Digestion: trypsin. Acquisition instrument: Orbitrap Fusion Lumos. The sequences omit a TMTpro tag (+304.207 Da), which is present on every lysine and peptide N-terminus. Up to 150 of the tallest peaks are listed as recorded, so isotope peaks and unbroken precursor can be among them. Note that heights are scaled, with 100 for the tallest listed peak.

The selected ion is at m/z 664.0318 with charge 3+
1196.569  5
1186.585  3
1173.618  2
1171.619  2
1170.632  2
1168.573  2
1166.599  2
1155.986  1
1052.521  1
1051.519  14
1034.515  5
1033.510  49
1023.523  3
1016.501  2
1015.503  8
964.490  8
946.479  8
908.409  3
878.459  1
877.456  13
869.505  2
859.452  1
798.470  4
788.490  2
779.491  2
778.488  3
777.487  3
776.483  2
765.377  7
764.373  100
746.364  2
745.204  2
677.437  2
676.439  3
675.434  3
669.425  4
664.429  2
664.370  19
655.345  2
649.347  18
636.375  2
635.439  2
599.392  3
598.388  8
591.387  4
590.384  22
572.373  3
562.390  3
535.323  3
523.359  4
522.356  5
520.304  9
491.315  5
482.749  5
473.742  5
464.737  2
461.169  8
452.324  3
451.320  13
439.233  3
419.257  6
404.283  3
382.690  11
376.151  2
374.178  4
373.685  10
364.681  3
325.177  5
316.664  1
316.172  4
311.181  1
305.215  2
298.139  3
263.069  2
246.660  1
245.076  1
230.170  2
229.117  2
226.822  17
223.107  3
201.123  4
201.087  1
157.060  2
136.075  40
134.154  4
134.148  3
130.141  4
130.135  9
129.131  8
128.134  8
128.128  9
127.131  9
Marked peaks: 451.320 y_1, 598.388 y_2, 669.425 y_3, 798.470 y_4, 869.505 y_5, 404.283 b_1, 491.315 b_2, 590.384 b_3, 788.490 b_5, 572.373 b_3-18, 562.390 a_3, 305.215 whole tag, 127.131 reporter, 128.128 reporter, 128.134 reporter, 129.131 reporter, 130.135 reporter, 130.141 reporter, 134.148 reporter, 134.154 reporter, 452.324 y_1 13C, 591.387 b_3 13C, 599.392 y_2 13C
Sequence: VSVPTM(+15.99)DAAEAFK - high
Mods: oxidation on M6; Calculated monoisotopic mass: 1989.0738 Da; Precursor error: -0.1 ppm; Matched intensity: 22%; Bonds covered: 9 of 12; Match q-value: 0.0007; Observed mass: 1989.074 Da